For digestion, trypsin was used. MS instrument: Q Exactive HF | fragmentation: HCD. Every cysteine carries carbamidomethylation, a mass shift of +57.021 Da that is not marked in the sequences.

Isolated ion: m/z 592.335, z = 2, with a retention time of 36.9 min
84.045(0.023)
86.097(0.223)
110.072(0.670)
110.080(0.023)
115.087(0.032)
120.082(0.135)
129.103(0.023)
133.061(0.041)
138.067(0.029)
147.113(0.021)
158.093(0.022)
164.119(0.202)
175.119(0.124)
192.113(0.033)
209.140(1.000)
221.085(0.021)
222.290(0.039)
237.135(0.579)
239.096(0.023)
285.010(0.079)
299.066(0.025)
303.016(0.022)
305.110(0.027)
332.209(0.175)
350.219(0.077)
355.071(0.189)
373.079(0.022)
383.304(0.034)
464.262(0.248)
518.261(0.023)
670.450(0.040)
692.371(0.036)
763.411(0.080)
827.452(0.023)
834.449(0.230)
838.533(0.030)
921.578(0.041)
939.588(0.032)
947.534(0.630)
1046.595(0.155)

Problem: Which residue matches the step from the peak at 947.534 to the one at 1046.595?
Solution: The spacing comes out at 99.061. That corresponds to valine (V), residue mass 99.068.

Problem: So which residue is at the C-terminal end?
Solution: Arginine [R].

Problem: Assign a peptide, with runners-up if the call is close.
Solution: HVIAALDFAAR, probability 0.99

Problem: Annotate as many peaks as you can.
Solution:
209.140 a2
110.072 Imm-H
947.534 y9
237.135 b2
464.262 y4
834.449 y8
86.097 Imm-L/I
332.209 b3-18
1046.595 y10
120.082 Imm-F
175.119 y1
763.411 y7
350.219 b3
692.371 y6
158.093 y1-17